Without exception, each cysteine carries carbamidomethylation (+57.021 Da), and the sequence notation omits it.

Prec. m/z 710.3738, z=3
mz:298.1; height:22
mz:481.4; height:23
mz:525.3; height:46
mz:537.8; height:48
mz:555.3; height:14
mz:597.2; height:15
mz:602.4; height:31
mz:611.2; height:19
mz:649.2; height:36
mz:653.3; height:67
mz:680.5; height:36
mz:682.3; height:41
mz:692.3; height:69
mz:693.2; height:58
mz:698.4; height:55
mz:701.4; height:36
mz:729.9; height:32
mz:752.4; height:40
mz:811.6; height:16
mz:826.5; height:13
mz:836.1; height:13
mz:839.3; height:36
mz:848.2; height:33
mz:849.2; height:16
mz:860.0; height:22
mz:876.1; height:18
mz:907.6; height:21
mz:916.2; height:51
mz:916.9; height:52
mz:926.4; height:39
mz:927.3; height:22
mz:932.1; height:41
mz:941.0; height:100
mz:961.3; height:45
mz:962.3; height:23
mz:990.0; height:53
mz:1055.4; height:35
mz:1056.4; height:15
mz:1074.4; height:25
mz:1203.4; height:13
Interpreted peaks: 298.1 -> y2, 525.3 -> y4, 653.3 -> y5, 752.4 -> y6, 839.3 -> y7, 926.4 -> y8, 1055.4 -> y9, 811.6 -> y15²⁺, 876.1 -> y16²⁺, 941.0 -> y17²⁺, 649.2 -> b6, 848.2 -> b8, 961.3 -> b9, 481.4 -> b9²⁺, 1074.4 -> b10, 537.8 -> b10²⁺, 1203.4 -> b11, 602.4 -> b11²⁺, 860.0 -> b16²⁺, 916.9 -> b17²⁺, 990.0 -> b18²⁺, 729.9 -> b14-H2O²⁺, 907.6 -> b17-H2O²⁺, 849.2 -> b8 13C, 927.3 -> y8 13C, 962.3 -> b9 13C, 1056.4 -> y9 13C
Likeliest peptide: TFEEAAAQLLESSVQNLFK[+4.0251]
Confidence: 0.99
Alternative assignments: n/a
Monoisotopic mass: 2128.0990 Da | Precursor error: +0.3 ppm | Intensity explained: 67% | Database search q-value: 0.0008 | Measured neutral mass: 2128.100 Da

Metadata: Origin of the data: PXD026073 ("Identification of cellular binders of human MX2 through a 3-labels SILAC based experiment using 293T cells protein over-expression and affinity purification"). This one is from Homo sapiens. Recorded for this sample: strain: 293T; material: cell lysate; extract: streptavidin affinity purification. The sample was digested using trypsin. Which instrument? LTQ Orbitrap Velos. Fragment masses are of low resolution, good to about 0.5 m/z.